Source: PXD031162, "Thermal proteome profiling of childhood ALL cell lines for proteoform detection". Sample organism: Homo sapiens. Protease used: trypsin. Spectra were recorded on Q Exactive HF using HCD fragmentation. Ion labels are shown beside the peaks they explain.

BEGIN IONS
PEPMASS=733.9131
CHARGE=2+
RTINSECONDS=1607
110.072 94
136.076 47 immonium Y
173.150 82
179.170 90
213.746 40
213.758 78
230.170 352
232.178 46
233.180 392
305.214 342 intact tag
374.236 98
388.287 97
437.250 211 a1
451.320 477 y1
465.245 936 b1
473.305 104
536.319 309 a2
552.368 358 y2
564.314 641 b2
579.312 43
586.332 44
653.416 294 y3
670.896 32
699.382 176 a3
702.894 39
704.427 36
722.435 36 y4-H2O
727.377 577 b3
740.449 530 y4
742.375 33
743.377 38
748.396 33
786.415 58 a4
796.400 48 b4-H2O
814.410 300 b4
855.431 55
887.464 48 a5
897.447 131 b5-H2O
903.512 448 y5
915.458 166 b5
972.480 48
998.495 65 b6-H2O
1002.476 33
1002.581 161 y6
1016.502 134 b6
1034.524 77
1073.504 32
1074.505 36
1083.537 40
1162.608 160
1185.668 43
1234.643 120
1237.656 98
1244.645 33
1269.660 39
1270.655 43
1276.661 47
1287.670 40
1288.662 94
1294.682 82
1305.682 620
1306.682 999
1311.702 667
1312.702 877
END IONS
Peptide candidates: {"[TMTpro]-C[Carbamidomethyl]VYSTTK[TMTpro]": "secure, 99%"}
Chemical formula: C52[13C]14H109N11[15N]4O19S | Calculated monoisotopic mass: 1465.8096 Da | Precursor mass error: +1.4 ppm | Cleavages seen: 6 of 6 | Source protein: Dehydrogenase/reductase SDR family member 6 (BDH2, Q9BUT1) | Organism: Homo sapiens | Neutral mass: 1465.812 Da